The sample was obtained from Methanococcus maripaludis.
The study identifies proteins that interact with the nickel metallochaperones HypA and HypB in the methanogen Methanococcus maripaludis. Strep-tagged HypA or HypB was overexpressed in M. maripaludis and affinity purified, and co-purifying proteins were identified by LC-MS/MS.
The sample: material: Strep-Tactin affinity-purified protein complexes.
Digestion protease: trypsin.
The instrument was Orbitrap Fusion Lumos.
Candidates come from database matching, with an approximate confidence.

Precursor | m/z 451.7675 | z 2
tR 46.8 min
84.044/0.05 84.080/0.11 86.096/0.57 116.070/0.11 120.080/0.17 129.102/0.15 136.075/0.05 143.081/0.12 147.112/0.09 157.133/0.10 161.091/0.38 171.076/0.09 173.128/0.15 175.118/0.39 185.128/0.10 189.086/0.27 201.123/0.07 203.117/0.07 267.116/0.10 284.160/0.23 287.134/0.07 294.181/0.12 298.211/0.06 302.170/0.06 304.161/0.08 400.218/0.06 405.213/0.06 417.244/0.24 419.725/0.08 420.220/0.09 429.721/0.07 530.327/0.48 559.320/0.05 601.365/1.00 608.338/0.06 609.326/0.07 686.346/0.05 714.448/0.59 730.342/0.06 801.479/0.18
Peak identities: {"175.118": "y(1)+ +R", "304.161": "y(2)+ +E", "417.244": "y(3)+ +L", "530.327": "y(4)+ +L", "601.365": "y(5)+ +A", "714.448": "y(6)+ +L", "801.479": "y(7)+ +S", "189.086": "b(2)+ +TS", "302.170": "b(3)+ +L", "287.134": "y(2)-NH3+", "400.218": "y(3)-NH3+", "171.076": "b(2)-H2O+", "284.160": "b(3)-H2O+", "161.091": "a(2)+", "157.133": "internal-LA-CO", "173.128": "internal-SL-CO", "185.128": "internal-LA", "201.123": "internal-SL", "298.211": "internal-LAL", "84.044": "imm(E-H2O)", "86.096": "imm(L/I)"}
Possible peptides:
1. TSLALLER (secure, 99%)
Modified residues: none
Monoisotopic mass: 901.5233 Da
Precursor mass error: -3.1 ppm
Explained intensity: 76%
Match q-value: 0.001
Measured neutral mass: 901.520 Da
Peptide ends: one end was not made by the enzyme